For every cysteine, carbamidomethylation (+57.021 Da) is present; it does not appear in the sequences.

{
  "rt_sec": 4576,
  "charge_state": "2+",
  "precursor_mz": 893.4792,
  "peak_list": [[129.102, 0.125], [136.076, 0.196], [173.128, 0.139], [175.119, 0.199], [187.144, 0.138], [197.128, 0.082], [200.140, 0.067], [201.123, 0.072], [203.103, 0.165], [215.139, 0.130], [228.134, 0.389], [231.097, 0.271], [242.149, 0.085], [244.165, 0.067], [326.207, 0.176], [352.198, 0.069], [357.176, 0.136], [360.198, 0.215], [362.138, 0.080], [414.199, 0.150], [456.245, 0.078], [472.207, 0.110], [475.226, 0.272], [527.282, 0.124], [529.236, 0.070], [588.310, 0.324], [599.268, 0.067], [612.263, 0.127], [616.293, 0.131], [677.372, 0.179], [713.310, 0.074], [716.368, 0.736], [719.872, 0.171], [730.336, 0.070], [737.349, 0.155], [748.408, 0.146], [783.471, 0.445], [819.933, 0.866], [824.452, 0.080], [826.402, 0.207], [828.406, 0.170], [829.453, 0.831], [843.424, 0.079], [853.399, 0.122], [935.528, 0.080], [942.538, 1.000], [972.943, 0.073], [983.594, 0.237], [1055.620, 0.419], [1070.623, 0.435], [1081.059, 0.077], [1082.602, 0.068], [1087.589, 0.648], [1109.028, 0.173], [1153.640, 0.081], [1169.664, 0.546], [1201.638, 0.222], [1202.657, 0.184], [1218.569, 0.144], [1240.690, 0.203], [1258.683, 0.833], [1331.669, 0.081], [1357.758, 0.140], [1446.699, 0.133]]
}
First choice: LTTDNANILLQIDNAR at M+1 (prob. 90%)
Calculated mass: 1783.9428 Da | Intensity explained: 42% | Cleavages seen: 11 of 15 | From protein: Keratin, type I cytoskeletal 10 (KRT10, P13645) | Position in protein: 213-228 | Species: Homo sapiens | Stretches of unproven order: L1-T2, T3-N5, N14-A15
Peak identities: y1 = 175.119; a2 = 187.144; b2-H2O = 197.128; b2 = 215.139; internal QID = 357.176; y3 = 360.198; internal IDNA = 414.199; y4 = 475.226; y5 = 588.310; b6-NH3 = 599.268; b6 = 616.293; b7-NH3 = 713.310; y6 = 716.368; b7 = 730.336; b8-NH3 = 826.402; y7 = 829.453; b8 = 843.424; y8 = 942.538; y9 = 1055.620; y10 = 1169.664; y11 = 1240.690

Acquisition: Species sampled: Homo sapiens. Sample details: strain: A549; material: cells; treatment: TNF-alpha; extract: FLAG-TNF receptor complex pull-down, in-gel digestion; method: SILAC labelling; fraction: 1. Fragmentation: HCD.